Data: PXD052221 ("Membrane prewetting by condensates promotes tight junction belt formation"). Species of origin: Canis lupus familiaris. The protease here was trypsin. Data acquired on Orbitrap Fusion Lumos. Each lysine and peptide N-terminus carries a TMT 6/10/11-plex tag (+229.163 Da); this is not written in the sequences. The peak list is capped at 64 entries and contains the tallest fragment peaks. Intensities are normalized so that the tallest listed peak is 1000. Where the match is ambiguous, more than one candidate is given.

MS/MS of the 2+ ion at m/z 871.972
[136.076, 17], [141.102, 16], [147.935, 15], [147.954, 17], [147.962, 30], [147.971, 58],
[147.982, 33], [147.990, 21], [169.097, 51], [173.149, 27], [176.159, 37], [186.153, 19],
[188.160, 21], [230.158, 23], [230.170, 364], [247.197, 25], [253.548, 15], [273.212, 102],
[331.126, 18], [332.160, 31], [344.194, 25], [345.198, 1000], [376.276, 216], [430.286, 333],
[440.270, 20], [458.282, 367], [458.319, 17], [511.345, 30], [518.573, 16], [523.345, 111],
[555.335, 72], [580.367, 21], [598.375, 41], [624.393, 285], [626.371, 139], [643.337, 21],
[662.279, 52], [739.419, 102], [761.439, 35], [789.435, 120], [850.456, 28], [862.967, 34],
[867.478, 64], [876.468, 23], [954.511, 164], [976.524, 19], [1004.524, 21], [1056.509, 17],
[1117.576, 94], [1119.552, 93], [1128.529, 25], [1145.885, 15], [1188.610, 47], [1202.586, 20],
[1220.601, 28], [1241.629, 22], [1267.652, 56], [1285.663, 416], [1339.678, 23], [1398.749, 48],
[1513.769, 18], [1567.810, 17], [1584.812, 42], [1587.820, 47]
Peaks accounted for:
y(1) 376.276
y(2) 523.345
y(3) 624.393
y(4) 739.419
y(5) 867.478
y(6) 954.511
y(7) 1117.576
y(8) 1188.610
y(9) 1285.663
y(9)^2 643.337
y(10) 1398.749
b(1) 345.198
b(2) 458.282
b(3) 555.335
b(4) 626.371
b(5) 789.435
b(6) 876.468
b(7) 1004.524
b(8) 1119.552
b(9) 1220.601
y(5)-NH3 850.456
y(9)-H2O 1267.652
b(2)-H2O 440.270
b(9)-H2O 1202.586
a(2) 430.286
a(4) 598.375
a(5) 761.439
prec-H2O^2 862.967
int PA-CO 141.102
int PA 169.097
int SQD 331.126
int PAY 332.160
int PAYSQD 662.279
Imm-Y 136.076
cleaved tag 230.170
Putative peptide: DIPAYSQDTFK
P(correct): 0.99
Formula: C74[13C]8H125N15[15N]2O24
Calculated monoisotopic mass: 1741.9292 Da
Intensity explained: 85%
Bonds covered: 10 of 10
Source protein: Dolichyl-diphosphooligosaccharide--protein glycosyltransferase subunit 1 (RPN1, E2RQ08)
Measured neutral mass: 1741.929 Da
Order not shown by the fragments: none